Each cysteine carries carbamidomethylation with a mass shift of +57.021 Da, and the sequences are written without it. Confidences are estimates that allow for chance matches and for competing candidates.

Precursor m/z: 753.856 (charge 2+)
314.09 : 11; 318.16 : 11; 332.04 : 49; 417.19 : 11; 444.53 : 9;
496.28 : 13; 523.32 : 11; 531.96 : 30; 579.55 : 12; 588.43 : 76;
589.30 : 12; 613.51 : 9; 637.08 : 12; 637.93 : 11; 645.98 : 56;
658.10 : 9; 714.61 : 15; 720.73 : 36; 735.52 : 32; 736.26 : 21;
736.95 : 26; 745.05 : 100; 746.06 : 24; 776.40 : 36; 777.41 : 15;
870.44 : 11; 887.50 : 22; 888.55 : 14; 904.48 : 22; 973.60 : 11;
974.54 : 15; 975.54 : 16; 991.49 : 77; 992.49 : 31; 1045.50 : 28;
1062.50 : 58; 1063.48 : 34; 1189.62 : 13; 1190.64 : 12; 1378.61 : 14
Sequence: SEDIASQSNKENGK
Confidence: 99%
Modifications: none
Elemental formula: C59H99N19O27
Share of listed intensity explained: 73%
Source protein: Zinc finger CCCH domain-containing protein 7A (ZC3H7A, Q8IWR0)
Location: 829-842
Protein's organism: Homo sapiens
Annotation: 745.05 precursor-H2O++, 991.49 y_9, 588.43 y_11++, 1062.50 y_10, 645.98 y_12++, 332.04 b_3, 776.40 y_7, 1063.48 y_10 isotope, 992.49 y_9 isotope, 531.96 y_10++, 1045.50 y_10-NH3, 904.48 y_8, 887.50 y_8-NH3, 777.41 y_7 isotope, 974.54 y_9-NH3, 888.55 y_8-NH3 isotope, 1189.62 b_11, 496.28 y_9++, 579.55 y_11-H2O++, 1190.64 b_11 isotope, 417.19 a_4, 318.16 y_3, 314.09 b_3-H2O

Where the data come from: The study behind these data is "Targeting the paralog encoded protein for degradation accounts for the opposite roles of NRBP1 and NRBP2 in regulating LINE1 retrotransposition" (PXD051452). Species sampled: Homo sapiens. Experimental condition: strain: MCF-7; material: cells; extract: immunoprecipitate, in-gel trypsin digest. Protein cleavage by trypsin. Low-resolution MS/MS; allow 0.5 m/z on fragment masses.